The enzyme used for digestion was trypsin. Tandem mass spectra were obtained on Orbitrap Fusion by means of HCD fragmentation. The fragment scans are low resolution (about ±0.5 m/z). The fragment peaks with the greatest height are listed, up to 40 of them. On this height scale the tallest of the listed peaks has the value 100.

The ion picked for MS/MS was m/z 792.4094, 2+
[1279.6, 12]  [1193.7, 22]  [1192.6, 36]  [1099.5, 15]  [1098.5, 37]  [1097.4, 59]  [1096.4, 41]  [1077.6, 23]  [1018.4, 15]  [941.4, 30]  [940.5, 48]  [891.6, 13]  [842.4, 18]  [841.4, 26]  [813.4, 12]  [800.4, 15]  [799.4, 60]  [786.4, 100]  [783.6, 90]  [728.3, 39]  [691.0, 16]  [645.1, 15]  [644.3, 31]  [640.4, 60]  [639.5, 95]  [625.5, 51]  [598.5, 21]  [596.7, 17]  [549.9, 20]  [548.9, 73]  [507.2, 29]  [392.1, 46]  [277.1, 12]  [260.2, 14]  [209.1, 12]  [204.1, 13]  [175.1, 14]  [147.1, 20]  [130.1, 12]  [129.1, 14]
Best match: HRATYIVVHDGMGK (firm)
Mods: none
Formula: C69H110N22O19S
Calculated monoisotopic mass: 1582.8038 Da
Mass error: +0.3 ppm
Share of listed intensity explained: 44%
Bonds covered: 8 of 13
Observed mass: 1582.804 Da
Residues the ladder does not order: H1-I6
Annotated peaks: 147.1 is y1, 204.1 is y2, 392.1 is y4, 507.2 is y5, 644.3 is y6, 842.4 is y8, 841.4 is b7, 940.5 is b8, 1077.6 is b9, 1192.6 is b10, 596.7 is b10++, 625.5 is b11++, 691.0 is b12++, 129.1 is y1-H2O, 277.1 is b2-NH3, 813.4 is a7, 783.6 is p-H2O++, 645.1 is y6 M+1, 941.4 is b8 M+1, 1193.7 is b10 M+1